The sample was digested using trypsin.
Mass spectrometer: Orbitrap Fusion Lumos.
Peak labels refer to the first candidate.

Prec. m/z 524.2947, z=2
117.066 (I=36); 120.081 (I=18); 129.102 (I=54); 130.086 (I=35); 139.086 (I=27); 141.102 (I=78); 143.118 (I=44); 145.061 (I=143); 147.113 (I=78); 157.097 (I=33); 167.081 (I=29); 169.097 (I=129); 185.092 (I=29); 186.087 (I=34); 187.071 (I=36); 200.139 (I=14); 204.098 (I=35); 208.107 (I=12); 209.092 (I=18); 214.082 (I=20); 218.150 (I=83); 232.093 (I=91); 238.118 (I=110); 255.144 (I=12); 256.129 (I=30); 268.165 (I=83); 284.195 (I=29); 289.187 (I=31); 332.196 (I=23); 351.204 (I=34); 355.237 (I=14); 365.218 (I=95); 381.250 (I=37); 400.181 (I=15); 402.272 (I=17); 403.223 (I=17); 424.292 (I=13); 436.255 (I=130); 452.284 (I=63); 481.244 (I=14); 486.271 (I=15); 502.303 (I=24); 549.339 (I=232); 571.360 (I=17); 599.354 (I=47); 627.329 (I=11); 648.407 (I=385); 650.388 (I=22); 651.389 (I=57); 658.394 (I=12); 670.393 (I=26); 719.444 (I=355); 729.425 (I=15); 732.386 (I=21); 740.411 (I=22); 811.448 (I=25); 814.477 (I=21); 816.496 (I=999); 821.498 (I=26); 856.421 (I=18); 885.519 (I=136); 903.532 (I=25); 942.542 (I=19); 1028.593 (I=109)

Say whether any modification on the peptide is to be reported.
No reportable modification.

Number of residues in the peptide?
Residues: 11.

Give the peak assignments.
y8: 816.496
y6: 648.407
y7: 719.444
y5: 549.339
b2: 145.061
y9-18: 885.519
y4: 436.255
internal PA: 169.097
internal SPA-18: 238.118
y3: 365.218
b3: 232.093
y2: 218.150
internal PAV: 268.165
y1: 147.113
internal PA-28: 141.102
internal PAVLA: 452.284
y1-18: 129.102
internal PAVLAF: 599.354
internal PAVL: 381.250
a2: 117.066
a3: 204.098
y1-17: 130.086
internal SP-28: 157.097
internal SPA: 256.129
internal SP-18: 167.081
internal SP: 185.092
internal AVL: 284.195
y9: 903.532
internal LAF: 332.196
b3-18: 214.082
y10-18: 942.542
Imm-F: 120.081
b5: 400.181
y2-18: 200.139
b6-18: 481.244

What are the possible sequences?
SGSPAVLAFAK
Probability correct: 0.99

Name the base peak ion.
The signal at m/z 816.496 corresponds to y8, namely the last 8 residues (PAVLAFAK), charge 1+.

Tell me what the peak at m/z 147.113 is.
m/z 147.113 = y1; the last residue (K), charge 1+.

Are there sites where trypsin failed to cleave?
None present.